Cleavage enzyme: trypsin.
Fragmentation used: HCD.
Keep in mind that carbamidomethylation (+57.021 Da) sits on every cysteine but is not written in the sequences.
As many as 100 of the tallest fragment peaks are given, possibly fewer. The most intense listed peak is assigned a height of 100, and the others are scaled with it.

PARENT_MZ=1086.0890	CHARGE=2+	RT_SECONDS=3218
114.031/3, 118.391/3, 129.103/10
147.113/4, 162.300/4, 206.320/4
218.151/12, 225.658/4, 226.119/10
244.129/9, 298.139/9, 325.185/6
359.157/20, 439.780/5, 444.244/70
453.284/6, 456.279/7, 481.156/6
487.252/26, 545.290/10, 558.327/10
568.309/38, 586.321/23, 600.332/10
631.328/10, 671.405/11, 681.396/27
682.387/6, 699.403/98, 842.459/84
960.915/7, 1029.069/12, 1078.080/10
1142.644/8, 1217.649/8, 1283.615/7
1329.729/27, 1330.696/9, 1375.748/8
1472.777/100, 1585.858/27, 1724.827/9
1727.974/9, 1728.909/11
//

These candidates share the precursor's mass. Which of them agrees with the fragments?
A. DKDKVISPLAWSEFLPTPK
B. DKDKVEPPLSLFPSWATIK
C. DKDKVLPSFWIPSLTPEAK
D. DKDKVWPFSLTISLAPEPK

C, namely DKDKVLPSFWIPSLTPEAK. A count of matched b and y ions gives 8 for A, 6 for B, 14 for C and 6 for D.

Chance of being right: 0.99
Ions assigned: 147.113 (y1); 218.151 (y2); 444.244 (y4); 545.290 (y5); 842.459 (y8); 1375.748 (y12); 1472.777 (y13); 1585.858 (y14); 244.129 (b2); 359.157 (b3); 487.252 (b4); 586.321 (b5); 699.403 (b6); 1329.729 (b11); 129.103 (y1-H2O); 226.119 (b2-H2O); 568.309 (b5-H2O); 681.396 (b6-H2O); 682.387 (b6-NH3); 558.327 (a5); 671.405 (a6); 298.139 (internal PEA); 456.279 (internal DKVL); 631.328 (internal PSFWI)